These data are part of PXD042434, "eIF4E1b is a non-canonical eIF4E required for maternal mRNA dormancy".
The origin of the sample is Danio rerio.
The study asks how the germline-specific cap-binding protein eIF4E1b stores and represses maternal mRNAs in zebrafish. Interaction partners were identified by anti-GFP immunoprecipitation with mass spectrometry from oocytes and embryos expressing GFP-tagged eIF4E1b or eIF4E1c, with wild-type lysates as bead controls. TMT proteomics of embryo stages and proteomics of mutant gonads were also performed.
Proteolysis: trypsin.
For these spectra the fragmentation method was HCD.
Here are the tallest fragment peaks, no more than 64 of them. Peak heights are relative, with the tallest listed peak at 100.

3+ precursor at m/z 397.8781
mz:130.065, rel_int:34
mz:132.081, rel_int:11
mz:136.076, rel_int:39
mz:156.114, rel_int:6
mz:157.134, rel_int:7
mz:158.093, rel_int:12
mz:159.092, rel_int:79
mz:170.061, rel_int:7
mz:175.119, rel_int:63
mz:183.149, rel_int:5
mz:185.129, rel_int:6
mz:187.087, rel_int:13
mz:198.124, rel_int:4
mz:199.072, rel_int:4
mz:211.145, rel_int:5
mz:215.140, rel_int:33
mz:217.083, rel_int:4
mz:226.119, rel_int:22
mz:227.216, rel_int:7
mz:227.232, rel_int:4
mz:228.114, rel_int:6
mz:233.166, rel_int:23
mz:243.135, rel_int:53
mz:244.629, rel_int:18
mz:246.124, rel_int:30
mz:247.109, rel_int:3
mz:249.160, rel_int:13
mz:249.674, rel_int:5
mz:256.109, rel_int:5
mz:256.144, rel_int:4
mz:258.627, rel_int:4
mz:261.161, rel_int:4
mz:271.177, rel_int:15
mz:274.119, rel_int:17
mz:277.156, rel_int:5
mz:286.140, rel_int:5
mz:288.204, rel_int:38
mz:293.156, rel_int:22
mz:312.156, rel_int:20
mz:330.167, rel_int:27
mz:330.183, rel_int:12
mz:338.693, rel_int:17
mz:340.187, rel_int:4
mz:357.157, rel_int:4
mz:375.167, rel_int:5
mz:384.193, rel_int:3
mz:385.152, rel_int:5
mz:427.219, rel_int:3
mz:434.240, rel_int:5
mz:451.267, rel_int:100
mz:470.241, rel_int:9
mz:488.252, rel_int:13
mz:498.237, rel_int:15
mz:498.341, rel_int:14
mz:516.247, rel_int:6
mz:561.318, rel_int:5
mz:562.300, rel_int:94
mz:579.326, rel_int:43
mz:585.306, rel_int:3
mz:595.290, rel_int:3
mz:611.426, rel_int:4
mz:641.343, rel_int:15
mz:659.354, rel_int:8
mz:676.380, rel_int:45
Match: LESWPQYLR
Confidence: 0.99
Other candidates: none close
Formula: C56H82N14O15; Order not fixed by the main ion series: L1-E2
What each peak is: Imm-Y = 136.076 | y1-NH3 = 158.093 | Imm-W = 159.092 | y1 = 175.119 | int PQ-CO = 198.124 | int ES-H2O = 199.072 | a2 = 215.140 | int ES = 217.083 | int PQ = 226.119 | b2 = 243.135 | int SW-CO = 246.124 | int YL-CO = 249.160 | int SW-H2O = 256.109 | y2-NH3 = 271.177 | int SW = 274.119 | int YL = 277.156 | y2 = 288.204 | b3-H2O = 312.156 | b3 = 330.167 | y5-NH3²⁺ = 330.183 | y5²⁺ = 338.693 | y3-NH3 = 434.240 | y3 = 451.267 | a4 = 488.252 | b4-H2O = 498.237 | b4 = 516.247 | y4-H2O = 561.318 | y4-NH3 = 562.300 | y4 = 579.326 | b5-H2O = 595.290 | y5-NH3 = 659.354 | y5 = 676.380